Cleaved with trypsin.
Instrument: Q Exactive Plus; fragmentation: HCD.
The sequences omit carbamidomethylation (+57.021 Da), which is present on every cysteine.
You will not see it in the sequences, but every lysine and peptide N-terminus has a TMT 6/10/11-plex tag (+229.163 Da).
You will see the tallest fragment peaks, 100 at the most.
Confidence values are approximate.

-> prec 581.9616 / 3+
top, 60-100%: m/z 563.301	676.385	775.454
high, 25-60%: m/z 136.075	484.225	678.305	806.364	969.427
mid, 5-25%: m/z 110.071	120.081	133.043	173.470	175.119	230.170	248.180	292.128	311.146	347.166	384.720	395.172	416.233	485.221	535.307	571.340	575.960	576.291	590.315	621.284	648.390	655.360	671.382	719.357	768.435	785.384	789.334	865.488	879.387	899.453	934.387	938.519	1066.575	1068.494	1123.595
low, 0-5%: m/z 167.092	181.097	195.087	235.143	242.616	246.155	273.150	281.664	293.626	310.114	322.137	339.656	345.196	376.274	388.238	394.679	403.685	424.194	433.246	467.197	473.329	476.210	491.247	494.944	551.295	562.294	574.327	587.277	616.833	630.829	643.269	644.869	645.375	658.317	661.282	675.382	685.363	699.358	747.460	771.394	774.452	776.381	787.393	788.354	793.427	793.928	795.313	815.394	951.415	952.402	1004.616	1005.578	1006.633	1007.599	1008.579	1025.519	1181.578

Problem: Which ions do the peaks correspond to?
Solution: 175.119: y1+ +R, 347.166: y3+ +GD, 484.225: y4+ +H, 242.616: y4++, 621.284: y5+ +H, 311.146: y5++, 678.305: y6+ +G, 339.656: y6++, 806.364: y7+ +Q, 403.685: y7++, 969.427: y8+ +Y, 485.221: y8++, 1068.494: y9+ +V, 1181.578: y10+ +I, 345.196: b1+ +D, 416.233: b2+ +A, 563.301: b3+ +F, 676.385: b4+ +I, 775.454: b5+ +V, 938.519: b6+ +Y, 1066.575: b7+ +Q, 1123.595: b8+ +G, 630.829: b9++ +H, 699.358: b10++ +H, 785.384: b12++ +GD, 467.197: y4-NH3+, 661.282: y6-NH3+, 788.354: y7-H2O+, 789.334: y7-NH3+, 394.679: y7-H2O++, 395.172: y7-NH3++, 951.415: y8-H2O+, 952.402: y8-NH3+, 476.210: y8-H2O++, 719.357: b11-NH3++, 776.381: b12-H2O++, 388.238: a2+, 535.307: a3+, 648.390: a4+, 747.460: a5+, 575.960: parent-H2O+++, 576.291: parent-NH3+++, 167.092: internal-GH-CO, 195.087: internal-GH, 292.128: internal-YQ, 310.114: internal-HGD, 110.071: H immonium, 120.081: F immonium, 136.075: Y immonium, 230.170: tag ion

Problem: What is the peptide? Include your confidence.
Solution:
* DAFIVYQGHHGDR (confidence 0.99)

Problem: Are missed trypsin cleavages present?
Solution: None were missed.